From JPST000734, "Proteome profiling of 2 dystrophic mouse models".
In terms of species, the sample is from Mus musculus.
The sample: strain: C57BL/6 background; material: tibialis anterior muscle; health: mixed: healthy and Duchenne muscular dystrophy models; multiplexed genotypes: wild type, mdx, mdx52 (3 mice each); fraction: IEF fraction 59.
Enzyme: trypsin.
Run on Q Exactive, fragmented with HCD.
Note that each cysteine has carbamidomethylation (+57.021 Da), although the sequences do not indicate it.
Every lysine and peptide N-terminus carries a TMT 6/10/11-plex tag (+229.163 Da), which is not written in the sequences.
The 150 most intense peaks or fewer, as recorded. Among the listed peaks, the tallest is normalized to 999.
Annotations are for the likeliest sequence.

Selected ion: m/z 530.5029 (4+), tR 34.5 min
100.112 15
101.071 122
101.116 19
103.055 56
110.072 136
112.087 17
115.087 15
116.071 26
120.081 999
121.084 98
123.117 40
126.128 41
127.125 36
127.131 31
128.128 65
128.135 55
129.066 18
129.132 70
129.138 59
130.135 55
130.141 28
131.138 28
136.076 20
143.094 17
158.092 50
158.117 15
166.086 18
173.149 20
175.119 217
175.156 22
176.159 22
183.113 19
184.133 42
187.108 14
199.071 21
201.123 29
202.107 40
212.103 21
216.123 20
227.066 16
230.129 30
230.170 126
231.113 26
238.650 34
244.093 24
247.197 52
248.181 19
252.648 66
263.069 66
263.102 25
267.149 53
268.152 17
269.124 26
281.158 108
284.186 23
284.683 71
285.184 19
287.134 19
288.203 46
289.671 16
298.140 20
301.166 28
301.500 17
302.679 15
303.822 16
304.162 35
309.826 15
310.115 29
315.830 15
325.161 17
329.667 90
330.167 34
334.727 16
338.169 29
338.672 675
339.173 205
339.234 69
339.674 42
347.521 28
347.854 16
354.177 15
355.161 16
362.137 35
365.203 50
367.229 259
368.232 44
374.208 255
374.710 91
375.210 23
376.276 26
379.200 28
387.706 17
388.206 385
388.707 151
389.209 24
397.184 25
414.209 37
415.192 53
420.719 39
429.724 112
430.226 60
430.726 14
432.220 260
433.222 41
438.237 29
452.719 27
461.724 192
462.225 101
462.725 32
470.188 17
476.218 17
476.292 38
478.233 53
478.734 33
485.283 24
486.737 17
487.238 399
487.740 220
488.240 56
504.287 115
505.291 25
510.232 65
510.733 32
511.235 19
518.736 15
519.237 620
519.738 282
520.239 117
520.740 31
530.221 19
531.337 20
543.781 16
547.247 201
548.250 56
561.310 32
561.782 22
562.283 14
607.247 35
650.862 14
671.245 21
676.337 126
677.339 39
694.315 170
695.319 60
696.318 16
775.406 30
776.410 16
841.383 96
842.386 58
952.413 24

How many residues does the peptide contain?
15 amino acid residues.

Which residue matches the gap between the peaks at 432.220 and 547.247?
A difference of 115.027 is observed; it matches aspartate (D), residue mass 115.027.

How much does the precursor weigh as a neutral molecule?
2117.982 Da; that is (m/z − 1.00728) times 4.

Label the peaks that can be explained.
120.081: immonium F; 338.672: b4++; 519.237: b7++; 388.206: b5++; 519.738: b7++ isotope; 432.220: y3; 367.229: b1; 175.119: y1; 339.173: b4++ isotope; 547.247: y4; 461.724: b6++; 694.315: y5; 388.707: b5++ isotope; 110.072: immonium H; 676.337: b4; 230.170: intact tag; 101.071: immonium Q; 520.239: b7++ 2nd isotope; 504.287: b2; 281.158: b3++; 462.225: b6++ isotope; 121.084: immonium F isotope; 841.383: y6; 329.667: b4-H2O++; 129.132: reporter; 339.234: a1; 263.069: int M(ox)D; 252.648: b2++; 510.232: b7-H2O++; 128.128: reporter; 695.319: y5 isotope; 129.138: reporter; 842.386: y6 isotope; 548.250: y4 isotope; 130.135: reporter; 128.135: reporter; 415.192: y3-NH3; 158.092: y1-NH3; 368.232: b1 isotope; 339.674: b4++ 2nd isotope; 433.222: y3 isotope; 126.128: reporter; 677.339: b4 isotope; 476.292: a2; 414.209: y3-H2O; 127.125: reporter; 304.162: y2; 362.137: int DVM(ox); 330.167: b4-H2O++ isotope; 510.733: b7-H2O++ isotope; 561.310: b3; 462.725: b6++ 2nd isotope; 127.131: reporter; 520.740: b7++ 3rd isotope; 775.406: b5; 310.115: int HGD; 130.141: reporter; 131.138: reporter; 379.200: b5-H2O++; 452.719: b6-H2O++; 263.102: int FD; 505.291: b2 isotope; 244.093: int DQ; 389.209: b5++ 2nd isotope; 952.413: y7-NH3; 287.134: y2-NH3; 511.235: b7-H2O++ 2nd isotope; 476.218: y7-H2O++; 112.087: immonium R-NH3; 776.410: b5 isotope; 696.318: y5 2nd isotope

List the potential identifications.
HHGDVM(ox)DLQFFDQER
Confidence: secure, 99%
Runners-up: none in contention